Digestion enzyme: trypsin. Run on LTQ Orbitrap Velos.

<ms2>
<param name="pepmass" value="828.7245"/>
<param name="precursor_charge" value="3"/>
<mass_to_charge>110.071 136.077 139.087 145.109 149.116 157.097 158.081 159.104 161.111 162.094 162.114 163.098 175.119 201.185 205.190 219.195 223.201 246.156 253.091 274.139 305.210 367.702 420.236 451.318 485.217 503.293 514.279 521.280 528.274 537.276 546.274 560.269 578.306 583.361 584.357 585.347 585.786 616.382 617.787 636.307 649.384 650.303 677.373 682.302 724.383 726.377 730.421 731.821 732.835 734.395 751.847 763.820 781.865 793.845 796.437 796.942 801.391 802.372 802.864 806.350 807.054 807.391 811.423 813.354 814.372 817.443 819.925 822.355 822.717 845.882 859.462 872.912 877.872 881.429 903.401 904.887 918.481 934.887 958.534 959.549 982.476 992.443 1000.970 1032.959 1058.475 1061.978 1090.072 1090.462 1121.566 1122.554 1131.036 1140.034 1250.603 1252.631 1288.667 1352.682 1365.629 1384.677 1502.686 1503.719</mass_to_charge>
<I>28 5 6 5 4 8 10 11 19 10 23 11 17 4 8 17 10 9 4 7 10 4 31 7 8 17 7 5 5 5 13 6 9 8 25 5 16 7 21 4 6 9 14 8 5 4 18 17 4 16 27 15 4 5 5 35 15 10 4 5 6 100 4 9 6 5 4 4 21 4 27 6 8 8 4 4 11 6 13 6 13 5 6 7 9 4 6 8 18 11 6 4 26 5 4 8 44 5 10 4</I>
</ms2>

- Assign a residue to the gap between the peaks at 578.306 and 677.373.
  A gap of 99.067 fits valine (V), residue mass 99.068.

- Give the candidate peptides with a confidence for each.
  [iTRAQ8plex]-DTGVGM[Oxidation]THDEM[Dioxidation]VENLGTVAR
Estimated confidence: 90%

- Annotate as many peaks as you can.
  807.391 [p-CH4SO(3+)], 1365.629 [y12], 420.236 [b1], 110.071 [H immonium], 751.847 [y13(2+)], 859.462 [y8], 1250.603 [y11], 617.787 [b9(2+)], 822.717 [p-H2O(3+)], 1121.566 [y10], 730.421 [y7], 175.119 [y1], 503.293 [y5], 734.395 [b5], 763.820 [b11(2+)], 677.373 [b4], 958.534 [y9], 982.476 [b7], 918.481 [b7-CH4SO], 802.372 [y14(2+)], 305.210 [whole tag], 1502.686 [y13], 578.306 [b3], 813.354 [b12(2+)], 246.156 [y2], 881.429 [b6], 682.302 [b10(2+)], 157.097 [int. GV], 877.872 [b13(2+)], 1032.959 [y19(2+)], 616.382 [y6], 1000.970 [y19-CH4SO(2+)], 934.887 [b14(2+)], 560.269 [b8(2+)], 649.384 [a4], 521.280 [b2], 793.845 [y14-NH3(2+)], 253.091 [int. HD], 1061.978 [b17-NH3(2+)]

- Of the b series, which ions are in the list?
  b1, b2, b3, b4, b5, b6, b7, b8, b9, b10, b11, b12, b13 and b14.